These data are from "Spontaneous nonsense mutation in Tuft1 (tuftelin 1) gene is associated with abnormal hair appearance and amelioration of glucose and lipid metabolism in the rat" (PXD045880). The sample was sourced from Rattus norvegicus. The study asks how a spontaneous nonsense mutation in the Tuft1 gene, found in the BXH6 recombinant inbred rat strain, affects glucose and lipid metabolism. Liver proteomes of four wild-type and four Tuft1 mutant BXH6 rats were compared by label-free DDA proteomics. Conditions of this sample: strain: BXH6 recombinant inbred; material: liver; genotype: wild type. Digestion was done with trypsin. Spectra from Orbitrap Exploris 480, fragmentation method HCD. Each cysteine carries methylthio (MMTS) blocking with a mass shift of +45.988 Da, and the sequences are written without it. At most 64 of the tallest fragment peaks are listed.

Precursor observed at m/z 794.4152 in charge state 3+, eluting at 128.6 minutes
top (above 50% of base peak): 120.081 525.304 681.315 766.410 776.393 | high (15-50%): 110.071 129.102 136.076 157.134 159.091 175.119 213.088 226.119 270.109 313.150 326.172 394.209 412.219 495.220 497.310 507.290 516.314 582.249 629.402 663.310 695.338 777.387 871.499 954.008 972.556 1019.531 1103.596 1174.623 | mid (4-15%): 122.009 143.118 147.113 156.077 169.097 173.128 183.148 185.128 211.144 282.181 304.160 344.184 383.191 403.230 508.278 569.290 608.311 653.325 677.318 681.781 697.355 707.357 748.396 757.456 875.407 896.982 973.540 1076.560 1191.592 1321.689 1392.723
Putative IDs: {"ETLMDLGTKAFAMTNQILVER": "99%"}
Elemental formula: C103H173N27O33S2; Calculated monoisotopic mass: 2380.2131 Da; Precursor mass error: +4.5 ppm; Share of listed intensity explained: 24%; Source protein: Carbamoyl-phosphate synthase [ammonia], mitochondrial (Cps1, P07756); Protein's organism: Rattus norvegicus; Residues whose order the peaks leave open: E1-L3, D5-K9
What each peak is: 120.08 imm. F, 516.31 y4, 972.56 y8, 871.50 y7, 629.40 y5, 954.01 y17 2+, 1174.62 y10, 326.17 b3-H2O, 175.12 y1, 1019.53 y18 2+, 1103.60 y9, 213.09 b2-H2O, 1392.72 y12, 1321.69 y11, 403.23 y3, 757.46 y6, 304.16 y2, 344.18 b3